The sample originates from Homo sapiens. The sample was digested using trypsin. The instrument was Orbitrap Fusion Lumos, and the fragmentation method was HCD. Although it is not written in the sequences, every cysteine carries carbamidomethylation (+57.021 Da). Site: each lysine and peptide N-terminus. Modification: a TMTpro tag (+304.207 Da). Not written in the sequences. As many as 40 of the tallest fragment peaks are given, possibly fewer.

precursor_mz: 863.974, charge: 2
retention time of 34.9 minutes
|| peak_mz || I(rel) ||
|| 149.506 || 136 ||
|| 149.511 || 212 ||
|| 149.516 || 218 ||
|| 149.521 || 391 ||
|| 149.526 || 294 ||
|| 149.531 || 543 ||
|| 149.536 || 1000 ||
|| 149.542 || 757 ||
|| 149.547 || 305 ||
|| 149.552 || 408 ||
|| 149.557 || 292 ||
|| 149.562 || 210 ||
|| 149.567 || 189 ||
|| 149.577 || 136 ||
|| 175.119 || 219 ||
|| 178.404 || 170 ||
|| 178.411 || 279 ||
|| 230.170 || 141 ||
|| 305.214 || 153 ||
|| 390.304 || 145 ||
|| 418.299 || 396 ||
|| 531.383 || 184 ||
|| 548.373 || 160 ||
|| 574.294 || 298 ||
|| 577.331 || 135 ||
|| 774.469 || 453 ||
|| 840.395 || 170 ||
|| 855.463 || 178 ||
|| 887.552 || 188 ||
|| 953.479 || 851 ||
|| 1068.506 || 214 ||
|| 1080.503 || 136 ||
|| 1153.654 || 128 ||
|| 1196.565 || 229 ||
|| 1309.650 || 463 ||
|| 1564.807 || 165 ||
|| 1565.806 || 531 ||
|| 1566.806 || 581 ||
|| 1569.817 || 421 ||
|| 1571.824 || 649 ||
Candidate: LLQDLHEAQAER - 99%
PTMs: only the fixed ones; Molecular formula: C68[13C]7H124N20[15N]2O24; Matched intensity: 35%; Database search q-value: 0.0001; From protein: Bromodomain-containing protein 9 (BRD9, Q9H8M2); Residues: 530-541; Species: Homo sapiens; Measured neutral mass: 1725.933 Da
Labelled peaks: 175.119: y1+ | 305.214: intact tag | 390.304: a1+ | 418.299: b1+ | 531.383: b2+ | 574.294: y5+ | 577.331: b7++ | 774.469: b4+ | 840.395: y7+ | 855.463: precursor-NH3++ | 887.552: b5+ | 953.479: y8+ | 1068.506: y9+ | 1153.654: b7+ | 1196.565: y10+ | 1309.650: y11+